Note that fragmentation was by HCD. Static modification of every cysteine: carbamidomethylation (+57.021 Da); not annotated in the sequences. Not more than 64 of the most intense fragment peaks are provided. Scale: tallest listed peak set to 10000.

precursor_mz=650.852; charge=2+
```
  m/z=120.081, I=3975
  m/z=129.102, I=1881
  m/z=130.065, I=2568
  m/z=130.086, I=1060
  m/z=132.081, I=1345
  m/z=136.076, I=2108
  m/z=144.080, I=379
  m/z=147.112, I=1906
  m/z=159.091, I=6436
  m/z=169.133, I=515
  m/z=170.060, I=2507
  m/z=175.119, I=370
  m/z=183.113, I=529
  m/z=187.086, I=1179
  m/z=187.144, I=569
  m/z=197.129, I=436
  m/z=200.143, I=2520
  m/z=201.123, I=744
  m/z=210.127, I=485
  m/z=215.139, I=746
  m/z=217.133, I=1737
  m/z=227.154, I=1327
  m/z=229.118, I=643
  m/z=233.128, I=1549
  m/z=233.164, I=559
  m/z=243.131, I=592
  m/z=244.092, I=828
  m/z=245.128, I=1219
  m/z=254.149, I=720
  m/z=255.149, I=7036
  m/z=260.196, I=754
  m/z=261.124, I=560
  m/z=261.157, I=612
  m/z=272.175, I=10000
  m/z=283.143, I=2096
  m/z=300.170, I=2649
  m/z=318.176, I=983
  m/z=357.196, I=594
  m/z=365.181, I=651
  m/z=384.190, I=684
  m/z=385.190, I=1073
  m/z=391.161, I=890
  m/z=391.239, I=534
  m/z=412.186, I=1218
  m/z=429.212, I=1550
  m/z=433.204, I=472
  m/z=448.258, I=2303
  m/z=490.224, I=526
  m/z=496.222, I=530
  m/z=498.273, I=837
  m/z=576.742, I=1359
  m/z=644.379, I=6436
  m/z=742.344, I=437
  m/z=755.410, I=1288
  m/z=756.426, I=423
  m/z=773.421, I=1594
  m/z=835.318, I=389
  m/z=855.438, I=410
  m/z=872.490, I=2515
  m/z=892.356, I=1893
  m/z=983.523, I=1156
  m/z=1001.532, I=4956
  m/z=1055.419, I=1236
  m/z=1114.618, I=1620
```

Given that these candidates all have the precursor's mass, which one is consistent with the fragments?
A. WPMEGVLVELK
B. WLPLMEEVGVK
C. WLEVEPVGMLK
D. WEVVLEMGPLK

Candidate C. Matched fragment ions of the b and y series: 3 for A, 4 for B, 11 for C and 3 for D.

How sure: 99%
Marked peaks:
y1-18 129.102
y1-17 130.086
y1 147.112
W immonium 159.091
internal PV-28 169.133
internal PV 197.129
internal EV-28 201.123
internal LE-28 215.139
internal EV 229.118
internal LE 243.131
internal PVG 254.149
y2 260.196
a2 272.175
b2 300.170
internal PVGM 385.190
y3 391.239
b3 429.212
y4 448.258
internal PVGML 498.273
y6 644.379
y7-18 755.410
y7 773.421
y8 872.490
y9-18 983.523
y9 1001.532
y10 1114.618